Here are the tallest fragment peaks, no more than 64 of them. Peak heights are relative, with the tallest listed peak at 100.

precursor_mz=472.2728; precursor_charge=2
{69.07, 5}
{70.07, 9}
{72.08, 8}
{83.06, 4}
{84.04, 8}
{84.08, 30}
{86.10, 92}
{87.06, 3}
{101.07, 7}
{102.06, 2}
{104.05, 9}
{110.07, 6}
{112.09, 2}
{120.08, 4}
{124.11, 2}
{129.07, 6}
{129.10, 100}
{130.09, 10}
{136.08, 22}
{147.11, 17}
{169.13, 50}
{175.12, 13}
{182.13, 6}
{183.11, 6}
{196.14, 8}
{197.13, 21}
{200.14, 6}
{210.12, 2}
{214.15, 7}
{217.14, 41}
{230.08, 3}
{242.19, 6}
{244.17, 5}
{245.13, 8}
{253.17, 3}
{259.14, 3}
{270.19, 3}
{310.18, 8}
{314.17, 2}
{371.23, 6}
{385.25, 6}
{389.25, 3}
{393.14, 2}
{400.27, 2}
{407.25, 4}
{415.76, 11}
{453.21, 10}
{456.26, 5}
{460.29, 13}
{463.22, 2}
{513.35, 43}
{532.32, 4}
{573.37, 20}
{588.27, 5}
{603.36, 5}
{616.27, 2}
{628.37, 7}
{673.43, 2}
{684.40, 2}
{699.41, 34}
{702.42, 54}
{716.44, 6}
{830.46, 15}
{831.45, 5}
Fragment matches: 147.11 y1; 244.17 y2; 400.27 y3; 513.35 y4; 628.37 y5; 699.41 y6; 245.13 b2; 129.10 y1-H2O; 130.09 y1-NH3; 217.14 a2; 456.26 internal ADLR; 70.07 imm(P); 84.08 imm(K-NH3); 86.10 imm(L/I); 104.05 imm(M); 112.09 imm(R-NH3)
Top hit: IMADLRPK
Probability: 99%
Monoisotopic mass: 942.5321 Da
Intensity explained: 51%
Cleavages seen: 6 of 7

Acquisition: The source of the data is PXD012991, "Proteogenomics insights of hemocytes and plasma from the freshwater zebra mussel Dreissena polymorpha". The sample was sourced from Dreissena polymorpha. Cleaved with trypsin. These spectra were measured on Q Exactive.